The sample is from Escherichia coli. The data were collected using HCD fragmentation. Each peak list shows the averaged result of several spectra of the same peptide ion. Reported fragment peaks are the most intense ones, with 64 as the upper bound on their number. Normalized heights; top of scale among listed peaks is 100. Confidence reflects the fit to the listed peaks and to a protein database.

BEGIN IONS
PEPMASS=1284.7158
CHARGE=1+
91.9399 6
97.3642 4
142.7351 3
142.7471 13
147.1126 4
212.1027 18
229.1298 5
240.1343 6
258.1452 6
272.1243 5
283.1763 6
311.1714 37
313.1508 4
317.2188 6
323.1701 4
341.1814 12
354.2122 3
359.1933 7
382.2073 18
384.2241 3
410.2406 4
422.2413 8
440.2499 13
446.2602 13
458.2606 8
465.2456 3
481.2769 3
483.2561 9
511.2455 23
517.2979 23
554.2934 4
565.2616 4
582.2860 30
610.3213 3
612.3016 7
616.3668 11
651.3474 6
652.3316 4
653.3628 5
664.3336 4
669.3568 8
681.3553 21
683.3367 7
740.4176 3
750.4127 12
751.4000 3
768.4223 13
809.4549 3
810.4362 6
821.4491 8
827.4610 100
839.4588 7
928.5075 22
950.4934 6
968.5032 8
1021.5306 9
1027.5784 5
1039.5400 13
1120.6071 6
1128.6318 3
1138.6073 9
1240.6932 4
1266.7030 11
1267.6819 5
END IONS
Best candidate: VGTVTPNVAEAVK
Confidence in the match: 99%
Modifications: none; Elemental formula: C56H97N15O19; Theoretical neutral mass: 1283.7085 Da; From protein: Large ribosomal subunit protein uL1 (rplA, P0A7L0); Residues: 142-154; Organism: Escherichia coli; Order not shown by the fragments: V1-G2, P6-N7
Assignments: 147.1126 y1 +K; 317.2188 y3 +AV; 446.2602 y4 +E; 517.2979 y5 +A; 616.3668 y6 +V; 827.4610 y8 +PN; 928.5075 y9 +T; 1027.5784 y10 +V; 1128.6318 y11 +T; 258.1452 b3 +VGT; 458.2606 b5 +VT; 669.3568 b7 +PN; 768.4223 b8 +V; 839.4588 b9 +A; 968.5032 b10 +E; 1039.5400 b11 +A; 1138.6073 b12 +V; 809.4549 y8-H2O; 810.4362 y8-NH3; 651.3474 b7-H2O; 652.3316 b7-NH3; 750.4127 b8-H2O; 751.4000 b8-NH3; 821.4491 b9-H2O; 950.4934 b10-H2O; 1021.5306 b11-H2O; 1120.6071 b12-H2O; 1266.7030 precursor-H2O; 1267.6819 precursor-NH3; 212.1027 internal-PN; 272.1243 internal-AEA; 311.1714 internal-PNV; 313.1508 internal-TPN; 359.1933 internal-GTVT; 382.2073 internal-PNVA; 511.2455 internal-PNVAE; 582.2860 internal-PNVAEA